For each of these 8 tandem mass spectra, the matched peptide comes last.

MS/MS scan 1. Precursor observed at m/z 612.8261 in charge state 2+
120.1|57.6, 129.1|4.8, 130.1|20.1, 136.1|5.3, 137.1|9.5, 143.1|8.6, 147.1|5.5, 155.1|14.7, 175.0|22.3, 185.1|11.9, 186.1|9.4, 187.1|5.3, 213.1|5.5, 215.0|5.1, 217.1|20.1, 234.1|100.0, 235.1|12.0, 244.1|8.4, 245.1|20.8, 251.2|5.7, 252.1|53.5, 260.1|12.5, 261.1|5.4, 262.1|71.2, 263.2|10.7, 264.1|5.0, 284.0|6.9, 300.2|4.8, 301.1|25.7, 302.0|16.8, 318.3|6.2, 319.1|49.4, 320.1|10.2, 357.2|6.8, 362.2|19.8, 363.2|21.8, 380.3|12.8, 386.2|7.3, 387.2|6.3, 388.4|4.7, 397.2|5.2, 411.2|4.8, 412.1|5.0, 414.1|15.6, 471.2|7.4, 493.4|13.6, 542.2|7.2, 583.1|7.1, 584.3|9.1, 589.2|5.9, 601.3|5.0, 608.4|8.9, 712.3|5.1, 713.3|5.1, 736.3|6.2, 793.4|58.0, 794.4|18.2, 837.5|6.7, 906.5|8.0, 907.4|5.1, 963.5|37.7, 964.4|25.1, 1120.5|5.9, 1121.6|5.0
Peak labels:
  155.1 y1 +K[Label:13C(6)15N(2)]
  252.1 y2 +P
  380.3 y3 +Q
  493.4 y4 +I
  608.4 y5 +D
  736.3 y6 +Q
  793.4 y7 +G
  397.2 y7²⁺
  906.5 y8 +I
  963.5 y9 +G
  262.1 b2 +NF
  319.1 b3 +G
  137.1 y1-H2O
  362.2 y3-H2O
  363.2 y3-NH3
  244.1 b2-H2O
  245.1 b2-NH3
  301.1 b3-H2O
  414.1 b4-H2O
  471.2 b5-H2O
  234.1 a2
  120.1 imm. F
  794.4 y7+i
  907.4 y8+i
  964.4 y9+i
Proposed sequence: NFGIGQDIQPK[Label:13C(6)15N(2)] - 99%
Elemental formula: C48[13C]6H85N13[15N]2O17; Species: Homo sapiens

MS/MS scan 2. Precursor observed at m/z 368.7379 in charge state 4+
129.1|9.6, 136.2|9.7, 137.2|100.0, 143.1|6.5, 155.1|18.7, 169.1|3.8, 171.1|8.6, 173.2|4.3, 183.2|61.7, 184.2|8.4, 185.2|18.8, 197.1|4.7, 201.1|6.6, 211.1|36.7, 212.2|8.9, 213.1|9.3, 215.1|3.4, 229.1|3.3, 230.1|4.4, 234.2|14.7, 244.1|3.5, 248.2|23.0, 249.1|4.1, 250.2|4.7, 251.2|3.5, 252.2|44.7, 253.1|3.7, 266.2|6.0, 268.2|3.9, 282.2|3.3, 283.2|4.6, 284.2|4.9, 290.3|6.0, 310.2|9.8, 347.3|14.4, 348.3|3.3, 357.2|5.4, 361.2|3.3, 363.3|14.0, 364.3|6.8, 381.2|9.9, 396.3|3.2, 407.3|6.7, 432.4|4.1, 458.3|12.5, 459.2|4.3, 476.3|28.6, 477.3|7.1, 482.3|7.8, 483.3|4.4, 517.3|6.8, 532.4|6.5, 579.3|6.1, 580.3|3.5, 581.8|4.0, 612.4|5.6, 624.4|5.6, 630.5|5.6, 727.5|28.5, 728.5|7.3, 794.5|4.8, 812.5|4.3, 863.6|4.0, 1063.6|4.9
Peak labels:
  155.1 y1 +K[Label:13C(6)15N(2)]
  252.2 y2 +P
  381.2 y3 +E
  517.3 y4 +K[Label:13C(6)15N(2)]
  630.5 y5 +L
  727.5 y6 +P
  863.6 y7 +K[Label:13C(6)15N(2)]
  432.4 y7²⁺
  1063.6 y9 +AE
  532.4 y9²⁺
  581.8 y10²⁺ +V
  458.3 y12³⁺ +PL
  197.1 b2 +VP
  310.2 b3 +L
  137.2 y1-H2O
  234.2 y2-H2O
  363.3 y3-H2O
  612.4 y5-H2O
  169.1 a2
  282.2 a3
Proposed sequence: VPLVAEK[Label:13C(6)15N(2)]PLK[Label:13C(6)15N(2)]EPK[Label:13C(6)15N(2)] - 99%
Elemental formula: C50[13C]18H118N10[15N]6O18; Species: Homo sapiens

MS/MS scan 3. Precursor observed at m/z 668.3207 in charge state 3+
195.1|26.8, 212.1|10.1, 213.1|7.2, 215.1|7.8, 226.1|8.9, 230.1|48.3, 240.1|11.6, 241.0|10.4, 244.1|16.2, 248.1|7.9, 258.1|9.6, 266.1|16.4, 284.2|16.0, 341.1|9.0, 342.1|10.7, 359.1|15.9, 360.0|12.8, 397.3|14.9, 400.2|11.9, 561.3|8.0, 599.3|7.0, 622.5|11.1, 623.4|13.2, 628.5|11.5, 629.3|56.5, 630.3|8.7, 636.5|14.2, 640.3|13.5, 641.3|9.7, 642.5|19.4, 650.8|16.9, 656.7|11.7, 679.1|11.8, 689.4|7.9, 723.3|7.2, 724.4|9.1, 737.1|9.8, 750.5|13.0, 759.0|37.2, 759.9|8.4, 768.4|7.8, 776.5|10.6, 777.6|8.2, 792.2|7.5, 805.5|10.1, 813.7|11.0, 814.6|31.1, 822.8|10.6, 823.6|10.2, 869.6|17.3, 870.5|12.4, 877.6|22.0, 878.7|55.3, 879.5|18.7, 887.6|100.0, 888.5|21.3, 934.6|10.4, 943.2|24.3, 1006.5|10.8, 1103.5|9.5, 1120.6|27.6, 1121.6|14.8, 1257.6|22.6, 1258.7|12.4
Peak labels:
  284.2 y2 +EK[Label:13C(6)15N(2)]
  397.3 y3 +L
  640.3 y5 +NE
  776.5 y6 +K[Label:13C(6)15N(2)]
  877.6 y7 +T
  1006.5 y8 +E
  1120.6 y9 +N
  1257.6 y10 +H
  629.3 y10²⁺
  679.1 y11²⁺ +V
  759.0 y12²⁺ +C[Carbamidomethyl]
  822.8 y13²⁺ +Q
  887.6 y14²⁺ +E
  230.1 b2 +TQ
  359.1 b3 +E
  266.1 y2-H2O
  1103.5 y9-NH3
  878.7 y14-H2O²⁺
  212.1 b2-H2O
  341.1 b3-H2O
  1121.6 y9+i
  1258.7 y10+i
Proposed sequence: TQEQC[Carbamidomethyl]VHNETK[Label:13C(6)15N(2)]NELEK[Label:13C(6)15N(2)] - 99%
Elemental formula: C68[13C]12H131N21[15N]4O32S; Species: Homo sapiens

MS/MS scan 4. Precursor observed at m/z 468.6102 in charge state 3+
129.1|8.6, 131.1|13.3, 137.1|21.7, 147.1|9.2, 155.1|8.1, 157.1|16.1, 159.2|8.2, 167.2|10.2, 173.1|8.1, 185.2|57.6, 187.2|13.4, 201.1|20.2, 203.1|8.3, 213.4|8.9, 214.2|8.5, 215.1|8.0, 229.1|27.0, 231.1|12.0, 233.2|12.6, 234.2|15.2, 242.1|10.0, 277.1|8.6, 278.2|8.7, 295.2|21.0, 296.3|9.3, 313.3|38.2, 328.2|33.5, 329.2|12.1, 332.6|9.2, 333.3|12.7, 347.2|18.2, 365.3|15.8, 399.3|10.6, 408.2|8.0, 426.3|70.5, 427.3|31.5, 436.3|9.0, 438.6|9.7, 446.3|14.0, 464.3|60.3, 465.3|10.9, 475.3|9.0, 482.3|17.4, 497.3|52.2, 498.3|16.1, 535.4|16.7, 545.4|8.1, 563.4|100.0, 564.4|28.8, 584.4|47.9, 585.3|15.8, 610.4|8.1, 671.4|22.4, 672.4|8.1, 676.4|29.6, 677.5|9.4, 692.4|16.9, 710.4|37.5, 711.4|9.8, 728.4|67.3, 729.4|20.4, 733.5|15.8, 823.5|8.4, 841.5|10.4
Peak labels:
  185.2 y1 +R[Label:13C(6)15N(4)]
  313.3 y2 +Q
  426.3 y3 +L
  497.3 y4 +A
  584.4 y5 +S
  671.4 y6 +S
  728.4 y7 +G
  841.5 y8 +L
  234.2 b2 +K[Label:13C(6)15N(2)]P
  464.3 b4 +MV
  563.4 b5 +V
  676.4 b6 +L
  733.5 b7 +G
  610.4 b12²⁺
  167.2 y1-H2O
  295.2 y2-H2O
  347.2 b3-H2O
  446.3 b4-H2O
  545.4 b5-H2O
  436.3 a4
  535.4 a5
  465.3 b4+i
  498.3 y4+i
  564.4 b5+i
  585.3 y5+i
  672.4 y6+i
  677.5 b6+i
  729.4 y7+i
Proposed sequence: K[Label:13C(6)15N(2)]PMVVLGSSALQR[Label:13C(6)15N(4)] - 99%
Elemental formula: C48[13C]12H108N12[15N]6O17S; Species: Homo sapiens

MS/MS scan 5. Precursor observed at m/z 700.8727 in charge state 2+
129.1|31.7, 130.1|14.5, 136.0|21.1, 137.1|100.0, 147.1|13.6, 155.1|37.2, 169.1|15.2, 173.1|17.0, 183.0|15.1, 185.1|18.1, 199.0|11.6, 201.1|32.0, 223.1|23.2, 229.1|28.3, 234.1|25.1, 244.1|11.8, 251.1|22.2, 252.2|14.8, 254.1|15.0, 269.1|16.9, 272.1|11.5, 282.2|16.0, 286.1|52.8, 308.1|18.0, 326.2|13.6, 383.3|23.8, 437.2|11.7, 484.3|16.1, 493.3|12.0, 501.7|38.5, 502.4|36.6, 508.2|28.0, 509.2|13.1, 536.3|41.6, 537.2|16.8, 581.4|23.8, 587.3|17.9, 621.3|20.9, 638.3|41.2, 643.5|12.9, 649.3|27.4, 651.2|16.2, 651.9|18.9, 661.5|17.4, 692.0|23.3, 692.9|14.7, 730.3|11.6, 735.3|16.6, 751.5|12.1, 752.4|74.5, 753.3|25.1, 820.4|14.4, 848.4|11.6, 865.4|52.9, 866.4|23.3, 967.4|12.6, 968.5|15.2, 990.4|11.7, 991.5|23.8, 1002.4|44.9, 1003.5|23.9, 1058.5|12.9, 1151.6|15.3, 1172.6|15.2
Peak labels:
  155.1 y1 +K[Label:13C(6)15N(2)]
  269.1 y2 +N
  326.2 y3 +G
  383.3 y4 +G
  484.3 y5 +T
  581.4 y6 +P
  638.3 y7 +G
  752.4 y8 +N
  865.4 y9 +I
  1002.4 y10 +H
  501.7 y10²⁺
  1172.6 y12 +GL
  229.1 b2 +VE
  286.1 b3 +G
  536.3 b5 +LH
  649.3 b6 +I
  820.4 b8 +NG
  137.1 y1-H2O
  251.1 y2-H2O
  308.1 y3-H2O
  735.3 y8-NH3
  848.4 y9-NH3
  1058.5 b11-NH3
  201.1 a2
  508.2 a5
  621.3 a6 or y7-NH3
  692.0 precursor-H2O²⁺
  537.2 b5+i
  753.3 y8+i
  866.4 y9+i
  1003.5 y10+i
Proposed sequence: VEGLHINGPTGGNK[Label:13C(6)15N(2)] - 99%
Elemental formula: C53[13C]6H97N17[15N]2O20; Species: Homo sapiens

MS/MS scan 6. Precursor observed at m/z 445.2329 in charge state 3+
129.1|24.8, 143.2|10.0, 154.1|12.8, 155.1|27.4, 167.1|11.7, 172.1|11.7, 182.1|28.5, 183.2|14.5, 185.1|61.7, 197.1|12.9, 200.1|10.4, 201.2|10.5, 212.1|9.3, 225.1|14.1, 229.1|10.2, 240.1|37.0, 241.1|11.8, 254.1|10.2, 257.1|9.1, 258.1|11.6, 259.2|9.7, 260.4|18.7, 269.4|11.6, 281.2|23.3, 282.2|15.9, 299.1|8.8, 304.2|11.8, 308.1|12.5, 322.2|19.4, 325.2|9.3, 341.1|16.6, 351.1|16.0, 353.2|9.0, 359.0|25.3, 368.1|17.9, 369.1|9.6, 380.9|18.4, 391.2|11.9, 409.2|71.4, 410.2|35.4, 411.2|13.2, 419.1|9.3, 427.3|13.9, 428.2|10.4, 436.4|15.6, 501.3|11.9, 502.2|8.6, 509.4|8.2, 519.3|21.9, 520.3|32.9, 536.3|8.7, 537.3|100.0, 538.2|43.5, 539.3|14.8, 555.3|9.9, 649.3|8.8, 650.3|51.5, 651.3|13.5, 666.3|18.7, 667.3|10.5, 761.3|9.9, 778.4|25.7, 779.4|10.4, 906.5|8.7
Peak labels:
  185.1 y1 +R[Label:13C(6)15N(4)]
  322.2 y2 +H
  409.2 y3 +S
  537.3 y4 +Q
  650.3 y5 +I
  778.4 y6 +Q
  906.5 y7 +Q
  200.1 b2 +QA
  299.1 b3 +V
  167.1 y1-H2O
  304.2 y2-H2O
  391.2 y3-H2O
  519.3 y4-H2O
  520.3 y4-NH3
  182.1 b2-H2O
  281.2 b3-H2O
  666.3 b6-H2O
  172.1 a2
  538.2 y4+i
  651.3 y5+i
  667.3 b6-H2O+i
  779.4 y6+i
Proposed sequence: QAVEQQIQSHR[Label:13C(6)15N(4)] - 99%
Elemental formula: C48[13C]6H90N16[15N]4O19; Species: Homo sapiens

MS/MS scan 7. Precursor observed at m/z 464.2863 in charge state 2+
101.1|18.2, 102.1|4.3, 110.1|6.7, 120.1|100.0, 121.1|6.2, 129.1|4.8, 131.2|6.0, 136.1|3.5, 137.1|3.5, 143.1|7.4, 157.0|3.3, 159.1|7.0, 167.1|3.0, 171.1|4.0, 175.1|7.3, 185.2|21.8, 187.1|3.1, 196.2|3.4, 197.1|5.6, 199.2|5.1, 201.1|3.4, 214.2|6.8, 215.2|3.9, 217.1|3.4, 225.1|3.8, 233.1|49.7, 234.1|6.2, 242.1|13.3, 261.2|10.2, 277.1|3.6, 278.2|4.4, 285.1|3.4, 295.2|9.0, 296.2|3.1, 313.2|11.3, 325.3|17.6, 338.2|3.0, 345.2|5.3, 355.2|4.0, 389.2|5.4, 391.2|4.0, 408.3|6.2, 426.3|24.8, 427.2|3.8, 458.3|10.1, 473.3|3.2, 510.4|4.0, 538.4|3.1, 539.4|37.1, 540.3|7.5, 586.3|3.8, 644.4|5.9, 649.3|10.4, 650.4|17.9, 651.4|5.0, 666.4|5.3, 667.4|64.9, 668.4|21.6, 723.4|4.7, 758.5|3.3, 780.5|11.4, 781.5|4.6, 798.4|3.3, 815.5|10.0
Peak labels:
  185.2 y1 +R[Label:13C(6)15N(4)]
  313.2 y2 +Q
  426.3 y3 +L
  539.4 y4 +I
  667.4 y5 +Q
  780.5 y6 +L
  261.2 b2 +FL
  389.2 b3 +Q
  295.2 y2-H2O
  408.3 y3-H2O
  650.4 y5-NH3
  233.1 a2
  427.2 y3+i
  540.3 y4+i
  651.4 y5-NH3+i
  668.4 y5+i
  781.5 y6+i
Proposed sequence: FLQILQR[Label:13C(6)15N(4)] - 99%
Elemental formula: C37[13C]6H72N8[15N]4O10; Species: Homo sapiens

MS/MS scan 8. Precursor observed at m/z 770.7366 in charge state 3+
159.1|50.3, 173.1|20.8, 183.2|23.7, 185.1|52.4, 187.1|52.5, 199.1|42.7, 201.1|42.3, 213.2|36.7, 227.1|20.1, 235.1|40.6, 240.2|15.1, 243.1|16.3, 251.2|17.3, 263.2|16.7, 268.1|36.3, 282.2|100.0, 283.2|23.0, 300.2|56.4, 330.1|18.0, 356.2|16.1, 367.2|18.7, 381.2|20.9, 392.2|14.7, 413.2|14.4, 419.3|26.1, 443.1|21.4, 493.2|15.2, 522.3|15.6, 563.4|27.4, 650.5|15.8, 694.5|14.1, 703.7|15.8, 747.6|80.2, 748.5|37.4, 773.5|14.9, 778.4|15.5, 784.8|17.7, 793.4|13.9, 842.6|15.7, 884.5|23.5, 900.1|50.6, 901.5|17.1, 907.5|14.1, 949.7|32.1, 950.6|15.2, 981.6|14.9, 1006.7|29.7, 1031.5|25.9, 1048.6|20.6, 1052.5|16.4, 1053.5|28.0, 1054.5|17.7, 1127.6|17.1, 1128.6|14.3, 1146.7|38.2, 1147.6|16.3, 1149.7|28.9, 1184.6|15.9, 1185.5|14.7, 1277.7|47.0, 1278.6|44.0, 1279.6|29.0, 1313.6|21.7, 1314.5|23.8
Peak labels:
  268.1 y2 +LK[Label:13C(6)15N(2)]
  367.2 y3 +V
  563.4 y5 +PV
  650.5 y6 +S
  747.6 y7 +P
  884.5 y8 +H
  1031.5 y9 +F
  1146.7 y10 +D
  1277.7 y11 +M
  703.7 y12²⁺ +Q
  784.8 y13²⁺ +Y
  842.6 y14²⁺ +D
  900.1 y15²⁺ +D
  949.7 y16²⁺ +V
  201.1 b2 +LS
  300.2 b3 +V
  413.2 b4 +L
  251.2 y2-NH3
  694.5 y12-H2O²⁺
  183.2 b2-H2O
  773.5 b13-H2O²⁺
  173.1 a2
  282.2 b3-H2O or y5²⁺
  748.5 y7+i
  1147.6 y10+i
  1278.6 y11+i
Proposed sequence: LSVLVDDYQMDFHPSPVVLK[Label:13C(6)15N(2)] - 99%
Elemental formula: C100[13C]6H164N22[15N]2O31S; Species: Homo sapiens

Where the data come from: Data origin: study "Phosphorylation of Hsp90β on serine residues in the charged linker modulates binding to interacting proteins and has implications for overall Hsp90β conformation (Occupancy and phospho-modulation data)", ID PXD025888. The analysed material came from Homo sapiens. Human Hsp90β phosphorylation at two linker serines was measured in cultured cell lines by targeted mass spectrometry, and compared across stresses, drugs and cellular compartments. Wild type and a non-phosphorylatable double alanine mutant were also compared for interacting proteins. For these measurements the instrument was Orbitrap Fusion. Expect fragment mass errors of up to 0.5 m/z.